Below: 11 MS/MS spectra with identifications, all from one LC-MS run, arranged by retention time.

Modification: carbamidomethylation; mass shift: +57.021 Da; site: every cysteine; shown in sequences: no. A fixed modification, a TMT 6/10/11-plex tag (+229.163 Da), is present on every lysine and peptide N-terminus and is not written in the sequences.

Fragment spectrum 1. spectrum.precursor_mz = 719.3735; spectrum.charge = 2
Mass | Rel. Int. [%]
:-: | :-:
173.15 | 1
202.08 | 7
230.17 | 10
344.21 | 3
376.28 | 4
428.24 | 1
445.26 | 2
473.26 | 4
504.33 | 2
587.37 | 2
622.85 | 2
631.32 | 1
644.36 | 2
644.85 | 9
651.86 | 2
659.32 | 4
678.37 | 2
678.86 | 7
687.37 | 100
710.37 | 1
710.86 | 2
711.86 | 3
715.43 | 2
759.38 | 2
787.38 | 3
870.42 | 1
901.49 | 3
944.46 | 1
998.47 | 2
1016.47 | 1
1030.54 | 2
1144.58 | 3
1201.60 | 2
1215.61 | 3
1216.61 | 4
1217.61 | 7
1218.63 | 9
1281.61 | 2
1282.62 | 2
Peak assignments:
mz,ion
230.17,intact tag
344.21,b1
376.28,y1
445.26,a2
473.26,b2
504.33,y2
587.37,y3-CH4SO
631.32,a4
659.32,b4
687.37,precursor-CH4SO(2+)
710.37,precursor-H2O(2+)
710.86,precursor-NH3(2+)
715.43,y4-CH4SO
759.38,a5
787.38,b5
870.42,b6-CH4SO
901.49,y6-CH4SO
998.47,b7-CH4SO
1030.54,y7-CH4SO
Suggested sequence: NEGEQM[Oxidation]QK (prob. 0.90)
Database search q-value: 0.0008
Order taken from the database: G3-E4

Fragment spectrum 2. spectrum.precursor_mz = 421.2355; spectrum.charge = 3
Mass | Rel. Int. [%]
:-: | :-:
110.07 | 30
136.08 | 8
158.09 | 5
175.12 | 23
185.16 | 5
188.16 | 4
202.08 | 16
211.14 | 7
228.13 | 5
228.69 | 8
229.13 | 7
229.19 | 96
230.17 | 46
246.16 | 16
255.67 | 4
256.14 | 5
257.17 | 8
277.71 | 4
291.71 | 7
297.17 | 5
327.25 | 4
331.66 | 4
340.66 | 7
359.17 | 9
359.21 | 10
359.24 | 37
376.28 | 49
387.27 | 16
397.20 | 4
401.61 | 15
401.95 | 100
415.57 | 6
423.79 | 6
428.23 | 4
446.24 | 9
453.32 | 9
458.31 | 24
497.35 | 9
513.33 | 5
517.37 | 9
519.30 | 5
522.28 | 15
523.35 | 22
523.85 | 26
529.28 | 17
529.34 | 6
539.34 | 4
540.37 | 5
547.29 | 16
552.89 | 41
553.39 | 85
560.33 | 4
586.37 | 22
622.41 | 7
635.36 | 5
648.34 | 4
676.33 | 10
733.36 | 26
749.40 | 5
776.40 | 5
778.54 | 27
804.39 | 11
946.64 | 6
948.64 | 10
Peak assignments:
mz,ion
158.09,y1-NH3
175.12,y1
228.13,int. GAV
229.13,y2-NH3
230.17,intact tag
246.16,y2
359.21,b1
359.24,y3
428.23,b2-H2O
446.24,b2
458.31,y4
519.30,a3
529.28,b3-H2O
529.34,y5
547.29,b3
586.37,y6
648.34,a4
676.33,b4
733.36,b5
776.40,a6
804.39,b6
Suggested sequence: ESTEGAVIAR (prob. 0.99)
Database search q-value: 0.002
Order taken from the database: none

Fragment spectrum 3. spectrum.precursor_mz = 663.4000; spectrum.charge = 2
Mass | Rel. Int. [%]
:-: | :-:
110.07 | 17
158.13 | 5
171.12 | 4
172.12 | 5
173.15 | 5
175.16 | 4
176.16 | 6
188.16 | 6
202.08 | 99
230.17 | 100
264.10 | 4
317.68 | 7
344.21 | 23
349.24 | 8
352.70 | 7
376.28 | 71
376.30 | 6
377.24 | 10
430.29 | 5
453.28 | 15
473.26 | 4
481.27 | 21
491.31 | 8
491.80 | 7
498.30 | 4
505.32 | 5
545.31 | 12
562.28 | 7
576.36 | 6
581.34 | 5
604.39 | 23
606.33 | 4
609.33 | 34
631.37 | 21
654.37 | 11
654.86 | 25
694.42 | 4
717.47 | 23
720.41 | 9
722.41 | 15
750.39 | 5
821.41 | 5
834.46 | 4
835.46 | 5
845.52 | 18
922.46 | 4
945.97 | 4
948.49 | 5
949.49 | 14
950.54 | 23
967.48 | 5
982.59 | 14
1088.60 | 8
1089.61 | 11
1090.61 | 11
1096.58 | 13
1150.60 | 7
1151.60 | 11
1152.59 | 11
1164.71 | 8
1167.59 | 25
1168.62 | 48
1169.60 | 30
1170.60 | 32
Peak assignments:
mz,ion
110.07,immonium H
230.17,intact tag
344.21,b1
376.28,y1
453.28,a2
481.27,b2
491.31,y2
491.80,y6(2+)
581.34,a3
604.39,y3
609.33,b3
694.42,a4
717.47,y4
722.41,b4
845.52,y5
982.59,y6
Suggested sequence: NHQILDK (prob. 0.99)
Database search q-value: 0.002
Order taken from the database: none

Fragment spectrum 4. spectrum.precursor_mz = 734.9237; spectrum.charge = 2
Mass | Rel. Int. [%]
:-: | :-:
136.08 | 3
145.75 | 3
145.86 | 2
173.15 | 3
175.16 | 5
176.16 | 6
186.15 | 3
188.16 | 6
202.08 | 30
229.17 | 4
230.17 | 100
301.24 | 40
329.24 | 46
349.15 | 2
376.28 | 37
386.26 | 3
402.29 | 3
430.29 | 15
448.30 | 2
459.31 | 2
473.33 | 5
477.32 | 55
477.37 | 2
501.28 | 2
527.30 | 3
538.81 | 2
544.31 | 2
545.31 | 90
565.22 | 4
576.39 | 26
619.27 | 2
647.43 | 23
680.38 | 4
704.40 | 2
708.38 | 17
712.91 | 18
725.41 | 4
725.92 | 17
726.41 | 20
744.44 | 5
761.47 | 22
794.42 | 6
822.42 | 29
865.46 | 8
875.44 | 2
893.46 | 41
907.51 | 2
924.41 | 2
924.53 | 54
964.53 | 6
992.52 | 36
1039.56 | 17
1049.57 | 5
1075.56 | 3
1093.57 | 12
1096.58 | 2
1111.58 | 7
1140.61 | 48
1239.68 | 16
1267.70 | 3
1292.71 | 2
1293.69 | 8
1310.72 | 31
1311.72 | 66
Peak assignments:
mz,ion
136.08,immonium Y
230.17,intact tag
301.24,a1
329.24,b1
349.15,int. YNA
376.28,y1
402.29,a2
430.29,b2
459.31,y2-H2O
477.32,y2
527.30,b3-H2O
545.31,b3
576.39,y3
647.43,y4
680.38,a4
708.38,b4
725.92,precursor-H2O(2+)
726.41,precursor-NH3(2+)
744.44,y5-NH3
761.47,y5
794.42,a5
822.42,b5
865.46,a6
875.44,b6-H2O
893.46,b6
907.51,y6-NH3
924.53,y6
964.53,a7
992.52,b7
1039.56,y7
1075.56,b8-H2O
1093.57,b8
1140.61,y8
Suggested sequence: VTDYNAVTK (prob. 0.99)
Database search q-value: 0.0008
Order taken from the database: none

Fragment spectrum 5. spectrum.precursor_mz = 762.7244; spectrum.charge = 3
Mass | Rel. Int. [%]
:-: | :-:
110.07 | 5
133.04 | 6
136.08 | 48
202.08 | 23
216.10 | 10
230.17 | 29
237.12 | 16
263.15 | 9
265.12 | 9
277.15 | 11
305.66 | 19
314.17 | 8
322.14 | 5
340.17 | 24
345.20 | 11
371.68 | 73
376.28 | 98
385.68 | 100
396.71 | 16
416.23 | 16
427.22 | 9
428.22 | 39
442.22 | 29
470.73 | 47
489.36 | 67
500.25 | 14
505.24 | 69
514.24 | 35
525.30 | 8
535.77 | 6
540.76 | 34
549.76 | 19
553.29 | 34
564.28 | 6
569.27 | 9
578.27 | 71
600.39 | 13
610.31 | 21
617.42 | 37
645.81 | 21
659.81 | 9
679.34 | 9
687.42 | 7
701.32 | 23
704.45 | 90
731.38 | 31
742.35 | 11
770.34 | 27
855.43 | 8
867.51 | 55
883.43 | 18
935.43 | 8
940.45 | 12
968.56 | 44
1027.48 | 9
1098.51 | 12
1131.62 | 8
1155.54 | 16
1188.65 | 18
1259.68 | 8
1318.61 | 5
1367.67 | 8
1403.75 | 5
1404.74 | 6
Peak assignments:
mz,ion
110.07,immonium H
133.04,immonium C(cam)
136.08,immonium Y
216.10,int. SQ
230.17,intact tag
237.12,int. YT-CO
265.12,int. YT
277.15,b3(2+)
305.66,b4(2+)
322.14,int. GYT
345.20,b1
376.28,y1
385.68,b5(2+)
416.23,b2
442.22,b6(2+)
470.73,b7(2+)
489.36,y2
505.24,b8-H2O(2+)
514.24,b8(2+)
525.30,a3
540.76,b9-H2O(2+)
549.76,b9(2+)
553.29,b3
569.27,b10-H2O(2+)
578.27,b10(2+)
600.39,y3-NH3
610.31,b4
617.42,y3
659.81,b11(2+)
687.42,y4-NH3
701.32,b12-H2O(2+)
704.45,y4
742.35,a5
770.34,b5
855.43,a6
867.51,y5
883.43,b6
940.45,b7
968.56,y6
1027.48,b8
1098.51,b9
1131.62,y7
1155.54,b10
1188.65,y8
1259.68,y9
1318.61,b11
1403.75,y11
Suggested sequence: DAHGCIGSAGYTYSQIK (prob. 0.99)
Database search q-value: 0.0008
Order taken from the database: none

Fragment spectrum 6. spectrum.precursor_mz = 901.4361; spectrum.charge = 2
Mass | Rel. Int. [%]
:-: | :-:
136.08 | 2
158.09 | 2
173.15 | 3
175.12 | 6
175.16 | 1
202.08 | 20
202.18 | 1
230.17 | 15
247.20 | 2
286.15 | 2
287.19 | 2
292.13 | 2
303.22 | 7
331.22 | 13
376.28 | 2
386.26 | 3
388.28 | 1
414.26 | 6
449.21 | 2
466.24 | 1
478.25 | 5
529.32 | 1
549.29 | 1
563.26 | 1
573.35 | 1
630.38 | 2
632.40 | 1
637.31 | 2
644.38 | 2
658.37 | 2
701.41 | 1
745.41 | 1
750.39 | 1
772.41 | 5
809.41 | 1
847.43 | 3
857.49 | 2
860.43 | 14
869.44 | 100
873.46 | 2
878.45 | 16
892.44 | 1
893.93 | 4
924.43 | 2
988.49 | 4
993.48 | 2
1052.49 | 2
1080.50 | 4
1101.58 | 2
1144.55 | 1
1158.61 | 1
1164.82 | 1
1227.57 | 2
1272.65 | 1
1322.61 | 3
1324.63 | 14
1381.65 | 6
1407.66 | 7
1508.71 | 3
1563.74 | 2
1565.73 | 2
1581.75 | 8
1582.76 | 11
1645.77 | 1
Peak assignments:
mz,ion
136.08,immonium Y
158.09,y1-NH3
175.12,y1
230.17,intact tag
286.15,y2-NH3
303.22,a1
331.22,b1
414.26,b2-CH4SO
449.21,y3-NH3
466.24,y3
478.25,b2
563.26,y4-NH3
637.31,y5
658.37,b4-CH4SO
745.41,b5-CH4SO
750.39,y6
809.41,b5
860.43,b6-CH4SO
869.44,precursor-CH4SO(2+)
878.45,y7
892.44,precursor-H2O(2+)
924.43,b6
988.49,b7-CH4SO
993.48,y8
1052.49,b7
1080.50,y9
1101.58,b8-CH4SO
1227.57,y10
1272.65,b10-CH4SO
1324.63,y11
1407.66,y12-CH4SO
Suggested sequence: TM[Oxidation]PFSDQIGNYQR (prob. 0.99)
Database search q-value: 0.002
Order taken from the database: G9-N10, Y11-Q12

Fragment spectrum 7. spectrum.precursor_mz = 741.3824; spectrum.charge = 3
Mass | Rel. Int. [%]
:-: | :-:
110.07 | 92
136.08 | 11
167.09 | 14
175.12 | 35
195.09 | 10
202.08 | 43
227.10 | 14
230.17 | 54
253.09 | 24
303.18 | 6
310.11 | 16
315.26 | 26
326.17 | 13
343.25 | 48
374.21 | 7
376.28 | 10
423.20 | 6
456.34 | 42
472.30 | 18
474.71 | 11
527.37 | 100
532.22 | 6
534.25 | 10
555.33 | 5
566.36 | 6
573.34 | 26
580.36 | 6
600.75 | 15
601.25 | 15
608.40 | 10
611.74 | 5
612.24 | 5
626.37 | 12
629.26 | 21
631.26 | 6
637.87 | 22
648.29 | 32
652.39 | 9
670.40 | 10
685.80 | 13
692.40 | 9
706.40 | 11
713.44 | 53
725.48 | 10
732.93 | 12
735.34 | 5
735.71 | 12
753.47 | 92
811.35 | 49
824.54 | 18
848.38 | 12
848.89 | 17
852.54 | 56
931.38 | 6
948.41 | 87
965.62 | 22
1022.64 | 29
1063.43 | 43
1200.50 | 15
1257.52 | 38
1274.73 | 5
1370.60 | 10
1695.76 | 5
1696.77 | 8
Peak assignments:
mz,ion
110.07,immonium H
136.08,immonium Y
167.09,int. GH-CO
175.12,y1
195.09,int. GH
227.10,int. PE
230.17,intact tag
253.09,int. HD
303.18,y2
310.11,int. GHD
315.26,a1
326.17,int. PEV
343.25,b1
374.21,y3
423.20,int. IGHD
456.34,b2
474.71,y7(2+)
527.37,b3
532.22,y8(2+)
534.25,y4
580.36,b9(2+)
600.75,y9(2+)
601.25,y9(2+) iso1
629.26,y10(2+)
631.26,y5-NH3
637.87,b10(2+)
648.29,y5
685.80,y11(2+)
706.40,b11(2+)
725.48,a5
735.34,y12(2+)
735.71,precursor-NH3(3+)
753.47,b5
811.35,y6
824.54,a6
848.38,y14(2+)
848.89,y14(2+) iso1
852.54,b6
931.38,y7-NH3
948.41,y7
965.62,b7
1022.64,b8
1063.43,y8
1200.50,y9
1257.52,y10
1274.73,b10
1370.60,y11
1695.76,y14
1696.77,y14 iso1
Suggested sequence: ILAPEVIGHDHYNCAQR (prob. 0.99)
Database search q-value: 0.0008
Order taken from the database: P4-E5

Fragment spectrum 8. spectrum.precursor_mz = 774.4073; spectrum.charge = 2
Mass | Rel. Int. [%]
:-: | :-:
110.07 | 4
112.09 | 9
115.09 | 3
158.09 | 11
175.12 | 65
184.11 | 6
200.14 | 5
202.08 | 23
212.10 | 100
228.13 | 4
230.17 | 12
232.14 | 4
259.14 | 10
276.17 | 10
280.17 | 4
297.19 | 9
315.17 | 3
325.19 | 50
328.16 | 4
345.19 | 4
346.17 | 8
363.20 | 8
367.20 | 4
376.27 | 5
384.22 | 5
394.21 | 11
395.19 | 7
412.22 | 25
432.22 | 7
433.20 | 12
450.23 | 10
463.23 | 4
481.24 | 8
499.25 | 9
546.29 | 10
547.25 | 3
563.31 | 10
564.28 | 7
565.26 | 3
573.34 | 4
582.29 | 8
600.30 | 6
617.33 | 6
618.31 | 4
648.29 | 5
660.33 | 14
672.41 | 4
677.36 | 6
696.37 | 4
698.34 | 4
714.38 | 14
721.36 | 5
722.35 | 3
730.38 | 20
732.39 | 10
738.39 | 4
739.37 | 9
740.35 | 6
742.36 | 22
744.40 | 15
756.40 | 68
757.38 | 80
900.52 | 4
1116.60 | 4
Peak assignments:
mz,ion
112.09,immonium R-NH3
158.09,y1-NH3
175.12,y1
230.17,intact tag
232.14,y2
432.22,y4
547.25,y5
573.34,b3
600.30,y11-H2O(2+)
648.29,y6
672.41,b4
900.52,b6
1116.60,b8
Suggested sequence: TIEVLDTDAEGR (prob. 0.90)
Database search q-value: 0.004
Order taken from the database: T1-E3, L5-D6, A9-E10

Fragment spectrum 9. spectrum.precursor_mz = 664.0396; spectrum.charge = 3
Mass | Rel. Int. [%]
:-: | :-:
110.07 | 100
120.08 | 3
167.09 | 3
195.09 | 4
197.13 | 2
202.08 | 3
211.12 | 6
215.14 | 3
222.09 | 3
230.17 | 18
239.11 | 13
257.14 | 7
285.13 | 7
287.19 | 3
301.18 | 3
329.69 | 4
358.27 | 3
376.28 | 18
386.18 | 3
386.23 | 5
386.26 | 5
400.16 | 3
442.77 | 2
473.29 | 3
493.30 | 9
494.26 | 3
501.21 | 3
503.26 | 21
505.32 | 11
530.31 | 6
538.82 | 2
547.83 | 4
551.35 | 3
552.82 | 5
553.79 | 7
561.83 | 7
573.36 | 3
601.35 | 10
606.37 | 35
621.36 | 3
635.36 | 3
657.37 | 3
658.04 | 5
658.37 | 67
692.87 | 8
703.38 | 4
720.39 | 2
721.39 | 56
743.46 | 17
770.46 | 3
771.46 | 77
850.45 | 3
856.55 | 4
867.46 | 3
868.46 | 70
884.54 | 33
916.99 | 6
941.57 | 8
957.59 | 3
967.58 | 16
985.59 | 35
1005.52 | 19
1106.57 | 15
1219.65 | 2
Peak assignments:
mz,ion
110.07,immonium H
120.08,immonium F
197.13,int. IT-H2O
211.12,int. TH-CO
215.14,int. IT
230.17,intact tag
239.11,int. TH
257.14,int. HF-CO
285.13,int. HF
287.19,b1
358.27,a2
376.28,y1
386.18,int. THF
386.26,b2
400.16,int. HFD
473.29,b3
494.26,y6-H2O(2+)
501.21,int. THFD
503.26,y6(2+)
505.32,y2
530.31,b4
552.82,b10-H2O(2+)
553.79,y7(2+)
561.83,b10(2+)
573.36,a5
601.35,b5
606.37,y3
635.36,b11(2+)
658.04,precursor-H2O(3+)
658.37,b6
692.87,b12(2+)
703.38,y4-H2O
721.39,y4
743.46,a7
771.46,b7
850.45,y5-H2O
856.55,a8
868.46,y5
884.54,b8
957.59,a9
967.58,b9-H2O
985.59,b9
1005.52,y6
1106.57,y7
1219.65,y8
Suggested sequence: GVSGAGLITHFDTEK (prob. 0.99)
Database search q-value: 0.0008
Order taken from the database: none

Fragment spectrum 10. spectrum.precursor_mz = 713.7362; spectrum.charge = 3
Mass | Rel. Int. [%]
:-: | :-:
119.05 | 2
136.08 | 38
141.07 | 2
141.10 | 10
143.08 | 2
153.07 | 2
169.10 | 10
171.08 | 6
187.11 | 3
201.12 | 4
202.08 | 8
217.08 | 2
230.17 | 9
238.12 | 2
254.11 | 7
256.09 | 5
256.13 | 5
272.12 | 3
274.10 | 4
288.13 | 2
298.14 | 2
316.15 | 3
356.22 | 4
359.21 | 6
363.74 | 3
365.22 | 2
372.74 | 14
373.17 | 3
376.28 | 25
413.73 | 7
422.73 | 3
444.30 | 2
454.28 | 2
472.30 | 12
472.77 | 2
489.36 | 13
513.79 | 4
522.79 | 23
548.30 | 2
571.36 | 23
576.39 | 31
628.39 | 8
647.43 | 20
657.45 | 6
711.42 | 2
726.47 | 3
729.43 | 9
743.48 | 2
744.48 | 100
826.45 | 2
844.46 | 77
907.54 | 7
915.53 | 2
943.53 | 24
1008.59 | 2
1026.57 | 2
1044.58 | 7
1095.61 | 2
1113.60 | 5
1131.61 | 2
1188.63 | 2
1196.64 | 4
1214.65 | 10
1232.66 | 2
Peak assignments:
mz,ion
136.08,immonium Y
141.10,int. PA-CO
169.10,int. PA
201.12,int. VT
217.08,int. TD
230.17,intact tag
238.12,int. PAS-H2O
256.09,int. GTD-H2O
256.13,int. PAS
274.10,int. GTD
298.14,int. TDV-H2O
316.15,int. TDV
359.21,b1
363.74,y5-H2O(2+)
372.74,y5(2+)
373.17,int. VGTD
376.28,y1
444.30,a2
454.28,y6(2+)
472.30,b2
489.36,y2
571.36,b3
576.39,y3
628.39,b4
647.43,y4
711.42,b5-H2O
726.47,y5-H2O
729.43,b5
744.48,y5
826.45,b6-H2O
844.46,b6
907.54,y6
915.53,a7
943.53,b7
1008.59,y7
1026.57,b8-H2O
1044.58,b8
1113.60,b9-H2O
1131.61,b9
1214.65,b10-H2O
1232.66,b10
Suggested sequence: EIVGTDVTSTYPASLK (prob. 0.99)
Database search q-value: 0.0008
Order taken from the database: none

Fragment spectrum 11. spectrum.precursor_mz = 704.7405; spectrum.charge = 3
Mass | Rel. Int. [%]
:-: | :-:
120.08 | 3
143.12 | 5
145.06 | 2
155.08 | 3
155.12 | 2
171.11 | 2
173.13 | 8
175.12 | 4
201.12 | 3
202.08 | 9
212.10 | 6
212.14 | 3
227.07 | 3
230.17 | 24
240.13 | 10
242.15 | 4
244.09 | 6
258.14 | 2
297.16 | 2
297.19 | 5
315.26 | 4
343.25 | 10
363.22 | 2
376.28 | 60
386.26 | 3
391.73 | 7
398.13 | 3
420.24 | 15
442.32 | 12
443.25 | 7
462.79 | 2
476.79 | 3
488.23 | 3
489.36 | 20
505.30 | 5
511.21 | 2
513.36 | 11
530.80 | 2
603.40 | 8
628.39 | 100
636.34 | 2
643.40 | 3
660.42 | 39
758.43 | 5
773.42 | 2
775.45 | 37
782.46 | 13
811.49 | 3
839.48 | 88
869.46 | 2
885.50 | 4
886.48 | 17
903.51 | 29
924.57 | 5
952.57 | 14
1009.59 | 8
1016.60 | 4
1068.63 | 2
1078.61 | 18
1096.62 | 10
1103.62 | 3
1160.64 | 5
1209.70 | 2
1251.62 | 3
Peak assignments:
mz,ion
143.12,int. VA-CO
145.06,int. GS
155.08,int. PG
171.11,int. VA
173.13,int. SI-CO
201.12,int. SI
212.10,int. PGG
230.17,intact tag
240.13,int. IGS-H2O
242.15,int. IQ
244.09,int. QD
258.14,int. IGS
315.26,a1
343.25,b1
376.28,y1
442.32,b2
443.25,y6-H2O(2+)
489.36,y2
513.36,b3
603.40,y3
628.39,b4
643.40,y4-NH3
660.42,y4
758.43,y5-NH3
775.45,y5
782.46,b6
811.49,a7
839.48,b7
886.48,y6-NH3
903.51,y6
924.57,a8
952.57,b8
1009.59,b9
1016.60,y7
1068.63,a10
1078.61,b10-H2O
1096.62,b10
1103.62,y8
1160.64,y9
1209.70,b11
Suggested sequence: LVADPGGIGSIQDGNIK (prob. 0.99)
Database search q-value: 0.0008
Order taken from the database: P5-G6

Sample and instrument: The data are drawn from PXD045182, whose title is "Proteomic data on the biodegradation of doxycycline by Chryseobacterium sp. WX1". The sample was taken from Chryseobacterium sp. P567. Sample conditions: strain: WX1; material: cells; time: 24 h; medium: doxycycline degradation medium. Digestion of the proteins employed trypsin. Spectra were acquired by HCD fragmentation; the instrument was Orbitrap Exploris 480.